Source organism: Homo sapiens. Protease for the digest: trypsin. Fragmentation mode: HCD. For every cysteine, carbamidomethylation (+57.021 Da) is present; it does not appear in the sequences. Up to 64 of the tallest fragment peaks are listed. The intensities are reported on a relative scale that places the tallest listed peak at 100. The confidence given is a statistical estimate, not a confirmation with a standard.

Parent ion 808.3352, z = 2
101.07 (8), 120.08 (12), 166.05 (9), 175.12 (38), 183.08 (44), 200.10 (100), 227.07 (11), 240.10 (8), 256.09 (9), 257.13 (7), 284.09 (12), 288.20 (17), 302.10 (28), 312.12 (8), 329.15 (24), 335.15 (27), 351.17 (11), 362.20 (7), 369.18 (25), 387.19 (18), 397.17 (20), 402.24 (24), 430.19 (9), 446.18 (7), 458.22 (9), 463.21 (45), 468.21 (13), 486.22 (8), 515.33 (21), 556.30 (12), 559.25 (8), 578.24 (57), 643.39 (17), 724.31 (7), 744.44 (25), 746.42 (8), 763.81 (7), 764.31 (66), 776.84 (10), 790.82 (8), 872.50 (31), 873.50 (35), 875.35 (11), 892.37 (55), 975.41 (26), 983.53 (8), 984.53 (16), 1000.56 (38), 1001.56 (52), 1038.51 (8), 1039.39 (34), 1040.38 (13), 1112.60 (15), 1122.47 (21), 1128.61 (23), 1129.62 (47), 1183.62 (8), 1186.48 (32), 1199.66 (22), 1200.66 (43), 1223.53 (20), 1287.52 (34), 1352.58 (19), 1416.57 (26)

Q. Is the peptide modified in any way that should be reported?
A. Yes, oxidation on M6.

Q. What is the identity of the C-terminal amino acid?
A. Arginine [R].

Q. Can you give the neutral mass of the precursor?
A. Evaluating 2 × (m/z − 1.00728) gives 1614.656 Da.

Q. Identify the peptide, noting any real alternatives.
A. AQETFM(ox)QWDQCR
Match probability: 0.99
Alternatives: none

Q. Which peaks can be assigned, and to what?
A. 175.12: y1 +R, 335.15: y2 +C, 463.21: y3 +Q, 578.24: y4 +D, 764.31: y5 +W, 892.37: y6 +Q, 1186.48: y8 +FM(ox), 1287.52: y9 +T, 1416.57: y10 +E, 200.10: b2 +AQ, 329.15: b3 +E, 430.19: b4 +T, 446.18: y3-NH3, 875.35: y6-NH3, 975.41: y7-CH4SO, 1122.47: y8-CH4SO, 1223.53: y9-CH4SO, 1352.58: y10-CH4SO, 763.81: y11-H2O²⁺, 183.08: b2-NH3, 312.12: b3-NH3, 559.25: b5-H2O, 101.07: immonium Q, 120.08: immonium F

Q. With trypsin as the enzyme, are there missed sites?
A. It has none.

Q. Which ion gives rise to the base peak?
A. The peak at m/z 200.10 is the ion b2, which here means the first 2 residues (AQ), charge 1+.